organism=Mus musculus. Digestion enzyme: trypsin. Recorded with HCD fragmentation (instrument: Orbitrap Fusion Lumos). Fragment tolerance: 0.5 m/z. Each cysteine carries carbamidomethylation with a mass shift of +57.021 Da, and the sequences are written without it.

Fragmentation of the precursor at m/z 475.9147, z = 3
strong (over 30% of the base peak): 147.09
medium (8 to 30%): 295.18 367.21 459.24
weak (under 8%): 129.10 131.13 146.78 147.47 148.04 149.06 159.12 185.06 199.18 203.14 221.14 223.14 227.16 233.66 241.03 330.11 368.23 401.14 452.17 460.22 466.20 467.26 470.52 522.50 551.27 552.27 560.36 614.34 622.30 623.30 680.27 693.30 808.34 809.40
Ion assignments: 466.20: y4
Call: WGM[Oxidation]ELLTLPHGR (very likely, 90%)
Precursor mass error: -0.8 ppm; Matched intensity: 2%; Source protein: SH2 domain-containing protein 3C (Sh2d3c, Q9QZS8); Taxon: Mus musculus; Neutral mass: 1424.722 Da; Order taken from the database: W1-L8, P9-R12